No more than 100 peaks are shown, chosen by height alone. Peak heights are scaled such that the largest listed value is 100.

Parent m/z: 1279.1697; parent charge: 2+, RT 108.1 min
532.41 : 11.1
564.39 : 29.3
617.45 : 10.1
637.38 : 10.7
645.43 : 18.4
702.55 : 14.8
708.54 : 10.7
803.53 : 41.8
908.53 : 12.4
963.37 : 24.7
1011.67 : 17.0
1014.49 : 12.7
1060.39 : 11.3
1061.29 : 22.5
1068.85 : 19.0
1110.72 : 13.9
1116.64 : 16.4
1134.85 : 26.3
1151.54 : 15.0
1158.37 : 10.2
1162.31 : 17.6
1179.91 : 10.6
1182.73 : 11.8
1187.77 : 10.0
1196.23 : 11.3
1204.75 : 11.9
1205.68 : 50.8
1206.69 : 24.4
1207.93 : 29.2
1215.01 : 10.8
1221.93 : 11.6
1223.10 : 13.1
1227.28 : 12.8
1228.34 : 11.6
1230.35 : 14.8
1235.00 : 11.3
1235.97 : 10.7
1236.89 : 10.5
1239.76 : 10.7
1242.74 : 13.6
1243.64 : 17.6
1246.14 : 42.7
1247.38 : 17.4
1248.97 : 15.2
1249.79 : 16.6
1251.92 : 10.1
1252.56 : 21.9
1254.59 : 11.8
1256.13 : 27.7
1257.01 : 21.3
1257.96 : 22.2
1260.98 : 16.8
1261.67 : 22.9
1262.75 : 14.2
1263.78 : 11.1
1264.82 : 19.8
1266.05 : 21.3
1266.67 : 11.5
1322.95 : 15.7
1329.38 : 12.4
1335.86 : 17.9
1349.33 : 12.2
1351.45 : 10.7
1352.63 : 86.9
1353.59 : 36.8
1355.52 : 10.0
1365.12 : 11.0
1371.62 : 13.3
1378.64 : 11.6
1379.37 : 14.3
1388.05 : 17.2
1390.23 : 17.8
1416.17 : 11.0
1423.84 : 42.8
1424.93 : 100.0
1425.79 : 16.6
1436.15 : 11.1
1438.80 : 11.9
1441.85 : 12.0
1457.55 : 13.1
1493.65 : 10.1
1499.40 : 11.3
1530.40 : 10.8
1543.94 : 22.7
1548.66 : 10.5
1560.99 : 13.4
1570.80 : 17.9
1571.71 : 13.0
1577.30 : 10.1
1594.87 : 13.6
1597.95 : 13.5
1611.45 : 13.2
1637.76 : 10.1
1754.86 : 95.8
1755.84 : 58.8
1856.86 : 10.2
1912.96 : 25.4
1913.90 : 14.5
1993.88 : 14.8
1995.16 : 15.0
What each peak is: 532.41 (b3), 564.39 (y4), 617.45 (a4), 645.43 (b4), 702.55 (b5), 803.53 (b6), 963.37 (y8), 1116.64 (b9-H2O), 1187.77 (b10-H2O), 1205.68 (b10), 1206.69 (b10 13C), 1352.63 (y11), 1353.59 (y11 13C), 1423.84 (y12), 1570.80 (y13), 1571.71 (y13 13C), 1594.87 (b13), 1754.86 (y15), 1755.84 (y15 13C), 1912.96 (y17), 1913.90 (y17 13C)
Proposed sequence: (+304.21)-VAGLGTPSFAPYEANVDFEIR
Match confidence: 0.90
Mods: a TMTpro tag on the N-terminus; Chemical formula: C111[13C]7H178N26[15N]2O35; Calculated mass: 2556.3185 Da; Error: +2.5 ppm; Explained intensity: 34%; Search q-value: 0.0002; Protein's organism: Homo sapiens; Order not shown by the fragments: V1-G3, P7-S8, P11-E13, A14-D17, F18-R21

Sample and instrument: The sample was taken from Homo sapiens. Experimental condition: strain: HEK293T; material: cultured cells; extract: AHA-labelled newly synthesized proteins, streptavidin enrichment. Digestion was done with trypsin. Tandem mass spectra were obtained on Orbitrap Fusion Lumos by means of CID fragmentation. MS2 resolution: low (0.5 m/z tolerance).